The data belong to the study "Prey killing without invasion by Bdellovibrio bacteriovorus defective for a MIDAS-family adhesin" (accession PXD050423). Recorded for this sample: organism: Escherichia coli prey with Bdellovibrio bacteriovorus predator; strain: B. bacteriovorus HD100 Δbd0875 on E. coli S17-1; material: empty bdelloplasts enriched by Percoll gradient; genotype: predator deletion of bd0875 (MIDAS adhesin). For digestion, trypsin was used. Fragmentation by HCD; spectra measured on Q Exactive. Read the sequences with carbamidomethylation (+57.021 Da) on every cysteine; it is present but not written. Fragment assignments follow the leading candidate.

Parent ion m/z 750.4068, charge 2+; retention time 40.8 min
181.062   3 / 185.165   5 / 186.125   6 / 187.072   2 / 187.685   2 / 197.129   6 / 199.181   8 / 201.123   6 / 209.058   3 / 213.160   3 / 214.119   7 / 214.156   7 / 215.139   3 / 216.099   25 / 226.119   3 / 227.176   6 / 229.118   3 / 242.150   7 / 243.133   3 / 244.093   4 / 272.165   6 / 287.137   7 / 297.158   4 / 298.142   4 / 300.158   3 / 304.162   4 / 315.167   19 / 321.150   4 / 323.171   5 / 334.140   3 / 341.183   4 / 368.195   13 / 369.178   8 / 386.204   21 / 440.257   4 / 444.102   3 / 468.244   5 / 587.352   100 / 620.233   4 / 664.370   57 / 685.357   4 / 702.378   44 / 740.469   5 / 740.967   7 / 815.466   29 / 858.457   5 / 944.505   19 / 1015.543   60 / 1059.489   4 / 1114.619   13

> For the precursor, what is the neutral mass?
Using (m/z − 1.00728) × 2, the mass is 1498.799 Da.

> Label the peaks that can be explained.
{"internal LV-CO": 185.165, "internal NV-CO": 186.125, "internal N(+0.98)A": 187.072, "internal VT": 201.123, "internal LV": 213.160, "internal NV": 214.119, "internal EL-CO": 215.139, "internal TN": 216.099, "internal LN(+0.98)": 229.118, "internal EL": 243.133, "b3": 272.165, "y2-NH3": 287.137, "internal VTN-H2O": 297.158, "internal VAE": 300.158, "y2": 304.162, "internal VTN": 315.167, "b4-H2O": 368.195, "b4-NH3": 369.178, "b4": 386.204, "b5-NH3": 468.244, "y5": 587.352, "b7": 685.357, "y6": 702.378, "y7": 815.466, "y8": 944.505, "y9": 1015.543, "y10": 1114.619}

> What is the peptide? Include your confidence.
#1 AVTNVAELN(+0.98)ALVER: 99%

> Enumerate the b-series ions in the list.
b3, b4 and b7.

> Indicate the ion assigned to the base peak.
m/z 587.352 is due to y5, that is, the last 5 residues (ALVER), charge 1+.

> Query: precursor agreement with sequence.
Calculation gives m/z 750.4068, hence an error of -0.1 ppm.